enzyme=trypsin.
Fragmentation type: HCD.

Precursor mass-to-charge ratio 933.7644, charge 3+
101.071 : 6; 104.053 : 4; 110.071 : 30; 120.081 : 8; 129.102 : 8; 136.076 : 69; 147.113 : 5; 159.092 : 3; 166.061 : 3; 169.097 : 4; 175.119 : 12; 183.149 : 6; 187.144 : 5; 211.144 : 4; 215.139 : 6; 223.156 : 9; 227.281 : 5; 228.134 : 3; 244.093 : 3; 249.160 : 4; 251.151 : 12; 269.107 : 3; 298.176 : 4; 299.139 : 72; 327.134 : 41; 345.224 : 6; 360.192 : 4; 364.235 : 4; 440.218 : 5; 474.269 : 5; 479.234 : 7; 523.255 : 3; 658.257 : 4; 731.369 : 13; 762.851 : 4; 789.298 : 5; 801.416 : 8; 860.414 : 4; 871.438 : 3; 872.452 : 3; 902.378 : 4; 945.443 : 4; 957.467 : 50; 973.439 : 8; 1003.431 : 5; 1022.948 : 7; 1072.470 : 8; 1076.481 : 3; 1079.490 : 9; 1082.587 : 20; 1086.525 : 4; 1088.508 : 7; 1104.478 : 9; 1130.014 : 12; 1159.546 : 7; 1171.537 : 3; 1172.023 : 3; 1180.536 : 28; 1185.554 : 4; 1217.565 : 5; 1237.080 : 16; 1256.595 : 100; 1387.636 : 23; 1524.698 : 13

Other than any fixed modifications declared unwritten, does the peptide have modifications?
No, nothing to report.

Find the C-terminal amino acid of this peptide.
Arginine, R.

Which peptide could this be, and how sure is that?
YYITTLNENYHMPAMPEGAEEGIR - 0.99

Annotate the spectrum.
175.12 -> y1, 345.22 -> y3, 474.27 -> y4, 731.37 -> y7, 860.41 -> y8, 957.47 -> y9, 479.23 -> y9^2, 1088.51 -> y10, 1159.55 -> y11, 1256.60 -> y12, 1387.64 -> y13, 1524.70 -> y14, 762.85 -> y14^2, 1022.95 -> y18^2, 1079.49 -> y19^2, 1130.01 -> y20^2, 1180.54 -> y21^2, 1237.08 -> y22^2, 327.13 -> b2, 440.22 -> b3, 1171.54 -> y21-H2O^2, 1172.02 -> y21-NH3^2, 523.26 -> b4-H2O, 299.14 -> a2, 169.10 -> internal PA, 187.14 -> internal IT-CO, 215.14 -> internal IT, 228.13 -> internal LN, 244.09 -> internal NE, 269.11 -> internal HM, 104.05 -> Imm-M, 110.07 -> Imm-H, 136.08 -> Imm-Y